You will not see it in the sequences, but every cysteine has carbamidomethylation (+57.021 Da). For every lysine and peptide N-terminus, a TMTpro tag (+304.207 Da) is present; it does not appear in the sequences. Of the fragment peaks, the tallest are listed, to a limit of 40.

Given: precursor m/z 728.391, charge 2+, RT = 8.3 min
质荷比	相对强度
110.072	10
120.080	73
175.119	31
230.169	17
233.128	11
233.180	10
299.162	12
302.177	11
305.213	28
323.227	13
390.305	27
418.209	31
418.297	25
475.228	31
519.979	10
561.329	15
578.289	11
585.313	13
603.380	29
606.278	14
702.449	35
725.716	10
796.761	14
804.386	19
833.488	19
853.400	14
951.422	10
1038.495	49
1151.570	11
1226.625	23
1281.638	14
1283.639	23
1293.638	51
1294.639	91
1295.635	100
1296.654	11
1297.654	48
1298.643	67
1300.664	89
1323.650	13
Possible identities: {"LANVMMGPYR": 0.99}
Modifications: only the fixed ones
Calculated mass: 1454.7699 Da
Cleavages seen: 5 of 9
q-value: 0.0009
Species: Homo sapiens
Observed mass: 1454.767 Da
Residues the ladder does not order: A2-N3, M6-Y9
Fragment annotation: 175.119 is y1+ | 305.213 is cleaved tag | 390.305 is a1+ | 418.209 is y3-NH3+ | 418.297 is b1+ | 475.228 is y4-NH3+ | 603.380 is b3+ | 606.278 is y5-NH3+ | 702.449 is b4+ | 833.488 is b5+ | 853.400 is y7+ | 1038.495 is y9+

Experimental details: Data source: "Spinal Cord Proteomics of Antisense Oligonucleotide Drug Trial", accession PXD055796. The analysed material came from Homo sapiens. Experimental condition: run type: fraction series; material: spinal cord tissue; extract: high-pH reversed-phase peptide fraction; fraction: 25. The proteins had been digested by trypsin. The measurements used Orbitrap Astral as the mass spectrometer and HCD for fragmentation.